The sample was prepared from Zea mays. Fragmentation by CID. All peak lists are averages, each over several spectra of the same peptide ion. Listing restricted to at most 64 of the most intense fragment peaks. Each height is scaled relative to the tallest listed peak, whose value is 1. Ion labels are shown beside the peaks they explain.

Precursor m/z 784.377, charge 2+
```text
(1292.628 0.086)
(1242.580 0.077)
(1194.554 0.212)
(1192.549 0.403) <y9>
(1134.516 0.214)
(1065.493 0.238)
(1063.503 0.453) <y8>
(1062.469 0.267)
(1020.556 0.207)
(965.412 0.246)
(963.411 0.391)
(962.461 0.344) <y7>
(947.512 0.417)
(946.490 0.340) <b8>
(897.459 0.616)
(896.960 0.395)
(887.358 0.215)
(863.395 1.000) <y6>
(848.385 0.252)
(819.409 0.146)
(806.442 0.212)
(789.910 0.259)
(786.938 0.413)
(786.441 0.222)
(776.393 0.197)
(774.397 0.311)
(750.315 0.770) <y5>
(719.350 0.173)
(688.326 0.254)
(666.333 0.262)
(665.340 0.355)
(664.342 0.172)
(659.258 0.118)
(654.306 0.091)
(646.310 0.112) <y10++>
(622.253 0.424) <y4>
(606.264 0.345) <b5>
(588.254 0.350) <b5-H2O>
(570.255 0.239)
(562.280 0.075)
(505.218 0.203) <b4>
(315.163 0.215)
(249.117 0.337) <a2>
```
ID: EFVETVLQEWC(+57.02)K
How sure: 99%
Molecular formula: C71H106N16O22S; Bonds covered: 7 of 11